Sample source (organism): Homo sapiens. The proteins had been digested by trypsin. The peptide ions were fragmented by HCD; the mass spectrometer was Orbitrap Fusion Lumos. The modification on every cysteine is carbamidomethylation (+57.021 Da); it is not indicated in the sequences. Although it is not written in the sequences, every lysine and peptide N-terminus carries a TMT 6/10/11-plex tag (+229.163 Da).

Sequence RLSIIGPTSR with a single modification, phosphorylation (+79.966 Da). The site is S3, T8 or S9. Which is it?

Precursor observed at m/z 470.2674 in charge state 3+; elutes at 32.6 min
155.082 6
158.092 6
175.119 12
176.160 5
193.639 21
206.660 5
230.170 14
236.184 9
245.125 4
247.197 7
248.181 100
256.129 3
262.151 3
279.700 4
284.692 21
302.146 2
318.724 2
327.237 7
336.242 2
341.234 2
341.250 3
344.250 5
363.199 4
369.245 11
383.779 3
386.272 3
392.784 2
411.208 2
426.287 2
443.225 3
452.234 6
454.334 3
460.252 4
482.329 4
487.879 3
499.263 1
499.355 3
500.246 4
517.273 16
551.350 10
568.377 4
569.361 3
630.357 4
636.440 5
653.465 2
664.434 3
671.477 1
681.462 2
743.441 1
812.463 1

Modification at S3 explains y3 at 363.199, y4 at 460.252 and y5 at 517.273; modification at T8 does not. What is seen for y3 at 363.199, y4 at 460.252 and y5 at 517.273 fits S3 and does not fit S9. S3 is the modified position, so the peptide reads RLS[Phospho]IIGPTSR.

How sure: 99%
Ions assigned:
y1-NH3	158.092
y1	175.119
b1++	193.639
intact tag	230.170
y2-NH3	245.125
internal GPT	256.129
y2	262.151
b3-H3PO4++	284.692
b4-H3PO4++	341.234
y3	363.199
b1	386.272
b6-H3PO4++	426.287
y4-NH3	443.225
y4	460.252
b2-NH3	482.329
y5-H2O	499.263
b2	499.355
y5-NH3	500.246
y5	517.273
b3-H3PO4	568.377
y6	630.357
b4-H3PO4	681.462
y7	743.441
y8-H3PO4	812.463